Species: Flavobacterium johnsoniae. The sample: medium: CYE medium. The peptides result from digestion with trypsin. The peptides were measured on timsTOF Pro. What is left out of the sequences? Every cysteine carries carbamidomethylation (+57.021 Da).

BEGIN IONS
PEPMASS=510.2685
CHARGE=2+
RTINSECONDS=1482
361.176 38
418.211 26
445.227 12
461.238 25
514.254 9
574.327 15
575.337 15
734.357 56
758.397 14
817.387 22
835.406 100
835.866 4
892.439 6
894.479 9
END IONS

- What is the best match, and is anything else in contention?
  - AITCLTNAR, probability 99%

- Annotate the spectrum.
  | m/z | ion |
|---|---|
| 461.238 | y4 |
| 574.327 | y5 |
| 734.357 | y6 |
| 835.406 | y7 |
| 418.211 | y7++ |
| 817.387 | y7-H2O |

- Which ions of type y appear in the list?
  y4, y5, y6 and y7.

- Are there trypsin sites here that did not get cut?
  Zero missed sites.

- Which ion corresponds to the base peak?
  m/z: 835.406 | Ion: y7 | Description: the last 7 residues (TCLTNAR), charge 1+

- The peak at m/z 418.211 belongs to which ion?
  What appears at m/z 418.211 is y7++, namely the last 7 residues (TCLTNAR), charge 2+.